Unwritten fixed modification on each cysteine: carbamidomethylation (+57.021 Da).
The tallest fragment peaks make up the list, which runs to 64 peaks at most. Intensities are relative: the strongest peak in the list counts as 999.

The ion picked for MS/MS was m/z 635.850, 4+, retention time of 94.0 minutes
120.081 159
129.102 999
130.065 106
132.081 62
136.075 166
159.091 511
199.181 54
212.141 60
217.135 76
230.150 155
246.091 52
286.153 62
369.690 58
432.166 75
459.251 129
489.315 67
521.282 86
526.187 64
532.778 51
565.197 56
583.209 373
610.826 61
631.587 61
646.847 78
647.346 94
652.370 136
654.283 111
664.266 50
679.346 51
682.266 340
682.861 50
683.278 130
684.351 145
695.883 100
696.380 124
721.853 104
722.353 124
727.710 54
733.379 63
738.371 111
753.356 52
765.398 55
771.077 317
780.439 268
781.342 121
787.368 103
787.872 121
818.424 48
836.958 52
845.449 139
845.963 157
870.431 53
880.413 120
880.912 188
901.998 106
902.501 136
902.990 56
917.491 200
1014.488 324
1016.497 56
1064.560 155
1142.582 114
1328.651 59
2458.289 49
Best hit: TKLEEHLEGIVNIFHQYSVRK (0.99)
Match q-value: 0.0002 | Protein: Protein S100-A12 (S100A12, P80511) | Taxon: Homo sapiens | Measured neutral mass: 2539.371 Da | Residues whose order the peaks leave open: T1-K2, E8-I10, V11-I13, S18-K21
Peak assignments: 120.081 -> imm(F), 129.102 -> y1-H2O, 136.075 -> imm(Y), 212.141 -> b2-H2O, 230.150 -> b2, 369.690 -> b6(2+), 459.251 -> y7(2+), 489.315 -> y4, 532.778 -> y8(2+), 631.587 -> precursor-NH3(4+), 647.346 -> y16(3+), 652.370 -> y5, 695.883 -> y11(2+), 696.380 -> y11(2+) iso1, 733.379 -> y18(3+), 738.371 -> b6, 771.077 -> y19(3+), 780.439 -> y6, 836.958 -> y14-NH3(2+), 845.449 -> y14(2+), 901.998 -> y15(2+), 902.501 -> y15(2+) iso1, 917.491 -> y7, 1064.560 -> y8
Likely interfering peptide: HGTDDGVVWMNWKGSWYSMRK (4+, m/z 635.80): 521.282 -> y4, 526.187 -> b5, 583.209 -> b6, 684.351 -> y5, 781.342 -> b8, 870.431 -> y6, 1328.651 -> y10

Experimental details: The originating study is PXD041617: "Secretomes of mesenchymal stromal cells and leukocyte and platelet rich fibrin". This sample is of Homo sapiens origin. The sample: material: L-PRF conditioned medium; extract: conditioned medium, 3 kDa ultrafiltration. The digestion used trypsin. Precursors were fragmented using HCD; instrument: LTQ Orbitrap Elite.